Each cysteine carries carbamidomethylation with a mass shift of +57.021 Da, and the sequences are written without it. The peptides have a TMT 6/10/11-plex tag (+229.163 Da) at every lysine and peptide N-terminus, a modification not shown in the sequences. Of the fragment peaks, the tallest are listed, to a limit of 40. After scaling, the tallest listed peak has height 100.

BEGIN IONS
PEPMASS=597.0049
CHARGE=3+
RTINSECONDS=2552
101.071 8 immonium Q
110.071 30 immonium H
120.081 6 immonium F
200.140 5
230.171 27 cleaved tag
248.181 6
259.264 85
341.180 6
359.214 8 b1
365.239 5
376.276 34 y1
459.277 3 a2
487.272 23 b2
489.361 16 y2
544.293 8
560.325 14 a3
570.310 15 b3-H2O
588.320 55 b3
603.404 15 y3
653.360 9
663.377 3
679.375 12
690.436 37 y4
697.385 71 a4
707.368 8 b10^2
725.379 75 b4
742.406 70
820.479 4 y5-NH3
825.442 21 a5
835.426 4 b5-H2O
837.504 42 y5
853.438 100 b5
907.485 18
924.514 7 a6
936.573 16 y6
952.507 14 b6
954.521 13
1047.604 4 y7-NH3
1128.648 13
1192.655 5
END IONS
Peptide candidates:
1) EQTHQVFSNLK [99%]
Modified residues: only the fixed ones | Theoretical neutral mass: 1787.9936 Da | Precursor mass error: -0.4 ppm | Intensity explained: 72% | Protein: 2-iminobutanoate/2-iminopropanoate deaminase (ridA, P37552) | Species: Bacillus subtilis | Observed mass: 1787.993 Da | Residues whose order the peaks leave open: none

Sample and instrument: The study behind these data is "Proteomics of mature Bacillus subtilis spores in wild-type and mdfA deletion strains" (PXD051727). Sample species: Bacillus subtilis PY79. Sample conditions: strain: PY79; material: mature spores; extract: high pH reversed-phase peptide fraction; fraction: 5. The peptides come from proteins digested with trypsin. The instrument used was Orbitrap Fusion.